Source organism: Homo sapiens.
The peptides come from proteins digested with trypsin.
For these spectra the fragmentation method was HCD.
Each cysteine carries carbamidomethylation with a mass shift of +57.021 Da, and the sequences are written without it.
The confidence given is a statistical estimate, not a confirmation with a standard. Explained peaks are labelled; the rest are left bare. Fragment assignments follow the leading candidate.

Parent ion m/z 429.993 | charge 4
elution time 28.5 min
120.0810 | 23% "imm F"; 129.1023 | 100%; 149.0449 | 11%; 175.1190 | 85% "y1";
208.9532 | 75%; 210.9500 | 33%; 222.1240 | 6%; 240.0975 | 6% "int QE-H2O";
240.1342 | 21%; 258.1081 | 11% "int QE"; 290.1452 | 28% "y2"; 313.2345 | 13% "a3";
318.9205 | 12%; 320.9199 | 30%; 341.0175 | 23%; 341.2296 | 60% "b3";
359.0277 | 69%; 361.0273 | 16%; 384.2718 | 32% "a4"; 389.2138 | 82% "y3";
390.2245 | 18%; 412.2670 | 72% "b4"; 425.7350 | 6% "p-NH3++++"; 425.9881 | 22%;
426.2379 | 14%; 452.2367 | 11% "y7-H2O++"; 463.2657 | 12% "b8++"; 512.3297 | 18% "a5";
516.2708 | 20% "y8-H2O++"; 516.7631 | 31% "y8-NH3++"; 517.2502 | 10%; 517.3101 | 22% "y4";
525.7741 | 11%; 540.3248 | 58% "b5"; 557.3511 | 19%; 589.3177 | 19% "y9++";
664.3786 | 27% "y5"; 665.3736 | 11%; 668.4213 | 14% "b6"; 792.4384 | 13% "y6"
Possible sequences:
- RIAAQKQEQFKVDR (confidence 0.99)
Modifications: none; Molecular formula: C74H125N25O22; Cleavages seen: 10 of 13; Protein: Beta-1,4-galactosyltransferase 7 (B4GALT7, Q9UBV7); Location: 270-283; Measured neutral mass: 1715.943 Da